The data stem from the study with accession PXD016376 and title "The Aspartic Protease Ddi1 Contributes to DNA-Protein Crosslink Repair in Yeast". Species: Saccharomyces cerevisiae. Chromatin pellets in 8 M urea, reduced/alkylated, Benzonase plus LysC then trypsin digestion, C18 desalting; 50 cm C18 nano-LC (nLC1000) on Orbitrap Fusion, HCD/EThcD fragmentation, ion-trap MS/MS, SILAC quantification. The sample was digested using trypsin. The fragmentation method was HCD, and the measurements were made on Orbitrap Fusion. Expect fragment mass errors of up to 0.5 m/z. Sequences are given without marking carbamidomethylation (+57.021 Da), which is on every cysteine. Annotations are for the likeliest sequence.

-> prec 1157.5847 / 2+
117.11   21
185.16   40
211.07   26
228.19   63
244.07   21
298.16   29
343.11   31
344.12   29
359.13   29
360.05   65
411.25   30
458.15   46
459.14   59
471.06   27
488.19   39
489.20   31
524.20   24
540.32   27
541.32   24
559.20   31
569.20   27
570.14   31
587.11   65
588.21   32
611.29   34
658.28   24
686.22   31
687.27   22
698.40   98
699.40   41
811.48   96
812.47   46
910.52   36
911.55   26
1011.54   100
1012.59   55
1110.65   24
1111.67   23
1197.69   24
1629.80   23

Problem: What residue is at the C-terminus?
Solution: R, that is, arginine.

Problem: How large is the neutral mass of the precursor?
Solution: First m/z − 1.00728, then × 2: 2313.155 Da.

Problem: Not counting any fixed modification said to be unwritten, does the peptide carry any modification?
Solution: Yes. Reportable: a heavy SILAC label on R22.

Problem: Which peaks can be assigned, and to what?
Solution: 185.16 -> y_1 | 211.07 -> b_2-NH3 | 228.19 -> b_2 | 298.16 -> y_2 | 343.11 -> b_3 | 411.25 -> y_3 | 458.15 -> b_4 | 540.32 -> y_4 | 559.20 -> a_5 | 569.20 -> b_5-H2O | 570.14 -> b_5-NH3 | 587.11 -> b_5 | 588.21 -> b_5 13C | 611.29 -> y_5 | 658.28 -> a_6 | 686.22 -> b_6 | 698.40 -> y_6 | 699.40 -> y_6 13C | 811.48 -> y_7 | 812.47 -> y_7 13C | 910.52 -> y_8 | 911.55 -> y_8 13C | 1011.54 -> y_9 | 1012.59 -> y_9 13C | 1110.65 -> y_10 | 1197.69 -> y_11

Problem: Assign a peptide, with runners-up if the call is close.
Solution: VQDDEVGDGTTSVTVLSAELLR(+10.01)
Match probability: 99%

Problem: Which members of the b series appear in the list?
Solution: b2, b3, b4, b5 and b6.

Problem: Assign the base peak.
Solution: m/z 1011.54 represents y_9, namely the last 9 residues (TVLSAELLR), charge 1+.